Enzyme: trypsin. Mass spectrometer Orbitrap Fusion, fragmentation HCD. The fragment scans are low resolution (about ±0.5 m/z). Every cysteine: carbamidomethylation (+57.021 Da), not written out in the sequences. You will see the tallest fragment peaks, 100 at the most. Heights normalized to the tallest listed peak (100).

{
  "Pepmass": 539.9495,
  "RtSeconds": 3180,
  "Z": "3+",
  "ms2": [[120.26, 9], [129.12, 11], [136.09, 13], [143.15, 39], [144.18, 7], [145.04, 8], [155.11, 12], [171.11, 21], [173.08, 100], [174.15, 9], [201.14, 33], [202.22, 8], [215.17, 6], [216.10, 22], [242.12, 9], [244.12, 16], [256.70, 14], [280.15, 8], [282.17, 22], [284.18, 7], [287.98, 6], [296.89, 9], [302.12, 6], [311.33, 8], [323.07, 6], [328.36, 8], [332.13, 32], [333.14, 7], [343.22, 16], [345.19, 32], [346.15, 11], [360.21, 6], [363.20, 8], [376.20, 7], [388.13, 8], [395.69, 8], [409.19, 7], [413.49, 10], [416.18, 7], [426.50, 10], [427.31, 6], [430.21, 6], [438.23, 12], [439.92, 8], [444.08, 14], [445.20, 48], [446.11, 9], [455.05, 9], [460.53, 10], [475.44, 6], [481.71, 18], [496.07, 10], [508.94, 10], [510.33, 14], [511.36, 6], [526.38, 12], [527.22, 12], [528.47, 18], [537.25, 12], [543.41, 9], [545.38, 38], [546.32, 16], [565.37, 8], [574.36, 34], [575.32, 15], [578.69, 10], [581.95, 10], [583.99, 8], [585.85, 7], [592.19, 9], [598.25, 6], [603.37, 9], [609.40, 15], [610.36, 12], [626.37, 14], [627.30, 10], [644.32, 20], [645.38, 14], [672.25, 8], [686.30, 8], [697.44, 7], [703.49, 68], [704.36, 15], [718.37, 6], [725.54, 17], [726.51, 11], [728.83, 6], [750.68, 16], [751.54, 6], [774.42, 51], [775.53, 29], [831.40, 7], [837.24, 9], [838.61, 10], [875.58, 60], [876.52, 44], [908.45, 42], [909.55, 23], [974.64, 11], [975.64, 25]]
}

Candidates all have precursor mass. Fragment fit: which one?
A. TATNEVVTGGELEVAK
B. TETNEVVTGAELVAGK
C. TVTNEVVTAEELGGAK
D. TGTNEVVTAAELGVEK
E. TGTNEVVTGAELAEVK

Answer: C

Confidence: very strong
Annotation: 173.08 a2; 703.49 y7; 875.58 y9; 774.42 y8; 445.20 y5; 545.38 b5; 574.36 y6; 201.14 b2; 332.13 y4; 775.53 y8 M+1; 644.32 b6; 546.32 b5 M+1; 704.36 y7 M+1; 575.32 y6 M+1; 626.37 b6-H2O; 537.25 y11²⁺; 438.23 y9²⁺; 974.64 y10; 446.11 y5 M+1; 416.18 b4; 284.18 b3-H2O; 302.12 b3